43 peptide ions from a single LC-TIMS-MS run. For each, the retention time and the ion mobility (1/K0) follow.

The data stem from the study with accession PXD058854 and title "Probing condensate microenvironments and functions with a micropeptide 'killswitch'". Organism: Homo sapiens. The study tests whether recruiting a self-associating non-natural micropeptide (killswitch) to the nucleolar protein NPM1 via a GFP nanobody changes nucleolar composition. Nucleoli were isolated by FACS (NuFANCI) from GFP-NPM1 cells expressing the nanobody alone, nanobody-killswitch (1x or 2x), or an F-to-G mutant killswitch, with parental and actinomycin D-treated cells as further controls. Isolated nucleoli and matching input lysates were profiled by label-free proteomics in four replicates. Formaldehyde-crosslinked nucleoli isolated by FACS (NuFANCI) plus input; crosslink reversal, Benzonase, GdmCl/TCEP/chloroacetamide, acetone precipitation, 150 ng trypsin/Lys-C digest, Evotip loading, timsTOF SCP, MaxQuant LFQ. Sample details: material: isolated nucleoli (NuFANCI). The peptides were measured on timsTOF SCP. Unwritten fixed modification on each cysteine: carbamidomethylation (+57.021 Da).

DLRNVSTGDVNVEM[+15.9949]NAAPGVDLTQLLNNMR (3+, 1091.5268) RT 56.2 min; 1/K0 = 1.067
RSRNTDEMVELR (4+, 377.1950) RT 17.7 min; 1/K0 = 0.708
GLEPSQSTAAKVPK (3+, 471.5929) RT 17.5 min; 1/K0 = 0.786
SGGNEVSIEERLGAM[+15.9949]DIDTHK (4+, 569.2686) RT 35.7 min; 1/K0 = 0.790
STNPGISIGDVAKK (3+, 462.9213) RT 25.2 min; 1/K0 = 0.790
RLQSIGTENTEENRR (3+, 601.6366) RT 13.0 min; 1/K0 = 0.857
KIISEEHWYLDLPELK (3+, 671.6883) RT 45.9 min; 1/K0 = 0.895
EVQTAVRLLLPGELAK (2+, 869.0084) RT 45.3 min; 1/K0 = 1.160
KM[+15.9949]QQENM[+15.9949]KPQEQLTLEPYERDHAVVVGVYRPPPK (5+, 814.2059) RT 33.6 min; 1/K0 = 1.044
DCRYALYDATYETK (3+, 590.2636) RT 28.8 min; 1/K0 = 0.839
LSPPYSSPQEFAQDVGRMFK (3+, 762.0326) RT 52.8 min; 1/K0 = 0.980
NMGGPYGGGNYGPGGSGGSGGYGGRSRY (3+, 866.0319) RT 23.2 min; 1/K0 = 0.925
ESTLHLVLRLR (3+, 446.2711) RT 36.7 min; 1/K0 = 0.734
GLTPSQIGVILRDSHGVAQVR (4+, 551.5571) RT 41.5 min; 1/K0 = 0.834
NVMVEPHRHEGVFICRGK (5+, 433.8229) RT 19.1 min; 1/K0 = 0.732
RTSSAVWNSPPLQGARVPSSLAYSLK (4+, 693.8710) RT 42.0 min; 1/K0 = 0.933
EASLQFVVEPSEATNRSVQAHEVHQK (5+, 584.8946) RT 30.8 min; 1/K0 = 0.868
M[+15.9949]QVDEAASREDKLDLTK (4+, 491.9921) RT 24.7 min; 1/K0 = 0.789
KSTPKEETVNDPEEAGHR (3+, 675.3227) RT 11.3 min; 1/K0 = 0.901
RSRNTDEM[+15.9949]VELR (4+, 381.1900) RT 17.7 min; 1/K0 = 0.716
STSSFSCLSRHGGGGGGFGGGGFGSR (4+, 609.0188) RT 27.9 min; 1/K0 = 0.929
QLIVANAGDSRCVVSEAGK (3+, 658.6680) RT 27.5 min; 1/K0 = 0.901
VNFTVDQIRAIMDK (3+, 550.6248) RT 45.1 min; 1/K0 = 0.808
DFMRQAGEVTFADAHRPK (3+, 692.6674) RT 29.5 min; 1/K0 = 0.936
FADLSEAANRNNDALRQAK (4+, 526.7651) RT 24.0 min; 1/K0 = 0.840
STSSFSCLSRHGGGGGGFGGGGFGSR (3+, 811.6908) RT 27.8 min; 1/K0 = 0.976
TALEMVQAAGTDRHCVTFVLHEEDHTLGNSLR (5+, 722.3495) RT 40.6 min; 1/K0 = 0.985
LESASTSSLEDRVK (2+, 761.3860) RT 20.8 min; 1/K0 = 1.041
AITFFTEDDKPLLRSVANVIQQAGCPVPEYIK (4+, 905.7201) RT 60.5 min; 1/K0 = 1.065
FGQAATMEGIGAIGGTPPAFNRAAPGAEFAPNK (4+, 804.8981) RT 44.7 min; 1/K0 = 1.043
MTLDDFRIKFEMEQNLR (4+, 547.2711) RT 45.9 min; 1/K0 = 0.838
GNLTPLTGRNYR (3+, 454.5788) RT 21.5 min; 1/K0 = 0.736
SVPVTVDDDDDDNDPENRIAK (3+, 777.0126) RT 25.7 min; 1/K0 = 0.885
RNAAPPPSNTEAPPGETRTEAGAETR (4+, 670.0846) RT 14.3 min; 1/K0 = 0.918
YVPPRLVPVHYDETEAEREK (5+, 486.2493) RT 28.6 min; 1/K0 = 0.814
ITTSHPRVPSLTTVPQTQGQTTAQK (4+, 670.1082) RT 26.6 min; 1/K0 = 0.980
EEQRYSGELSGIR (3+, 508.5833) RT 21.4 min; 1/K0 = 0.762
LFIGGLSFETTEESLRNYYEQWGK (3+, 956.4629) RT 59.4 min; 1/K0 = 1.042
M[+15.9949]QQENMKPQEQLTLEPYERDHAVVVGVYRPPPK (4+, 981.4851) RT 35.5 min; 1/K0 = 1.120
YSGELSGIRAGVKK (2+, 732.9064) RT 18.6 min; 1/K0 = 1.052
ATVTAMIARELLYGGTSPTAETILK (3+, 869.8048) RT 56.6 min; 1/K0 = 0.982
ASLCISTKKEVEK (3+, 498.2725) RT 15.8 min; 1/K0 = 0.771
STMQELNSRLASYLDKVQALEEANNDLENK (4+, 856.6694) RT 53.8 min; 1/K0 = 1.041